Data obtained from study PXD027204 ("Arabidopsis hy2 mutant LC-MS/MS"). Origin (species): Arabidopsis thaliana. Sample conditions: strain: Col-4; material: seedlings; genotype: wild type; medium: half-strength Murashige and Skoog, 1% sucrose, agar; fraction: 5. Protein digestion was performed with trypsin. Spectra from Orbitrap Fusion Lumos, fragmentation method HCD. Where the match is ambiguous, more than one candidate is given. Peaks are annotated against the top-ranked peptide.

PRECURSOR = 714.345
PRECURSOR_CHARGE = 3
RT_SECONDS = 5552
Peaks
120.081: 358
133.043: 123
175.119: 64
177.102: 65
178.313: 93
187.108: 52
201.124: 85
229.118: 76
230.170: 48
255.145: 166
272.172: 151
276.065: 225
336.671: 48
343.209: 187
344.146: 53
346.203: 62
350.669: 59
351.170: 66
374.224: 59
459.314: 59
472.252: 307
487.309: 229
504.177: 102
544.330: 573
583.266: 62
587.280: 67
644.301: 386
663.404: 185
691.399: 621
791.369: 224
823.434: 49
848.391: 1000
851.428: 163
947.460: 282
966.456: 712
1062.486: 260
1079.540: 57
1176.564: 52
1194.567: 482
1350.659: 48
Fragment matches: 175.119 y1, 272.172 y2, 343.209 y3, 472.252 y4, 587.280 y5, 644.301 y6, 791.369 y7, 848.391 y8, 947.460 y9, 1062.486 y10, 374.224 b2, 487.309 b3, 544.330 b4, 691.399 b5, 851.428 b6, 966.456 b7, 1079.540 b8, 1194.567 b9, 1350.659 b11, 255.145 y2-NH3, 1176.564 b9-H2O, 459.314 a3, 663.404 a5, 823.434 a6, 201.124 int. DL-CO, 229.118 int. DL, 276.065 int. C(cam)D, 344.146 int. DLD, 504.177 int. C(cam)DLD, 120.081 immonium F, 133.043 immonium C(cam), 230.170 tag ion
Leading candidate: (tmt)-SGLGFC(cam)DLDVGFGDEAPR
How sure: 0.99
Chemical formula: C90[13C]4H142N23[15N]O31S
Calculated monoisotopic mass: 2140.0098 Da
Backbone bonds with an ion: 16 of 17
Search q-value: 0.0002
Protein: Photosynthetic NDH subunit of lumenal location 4, chloroplastic (PNSL4, Q9SCY3)
Measured neutral mass: 2140.013 Da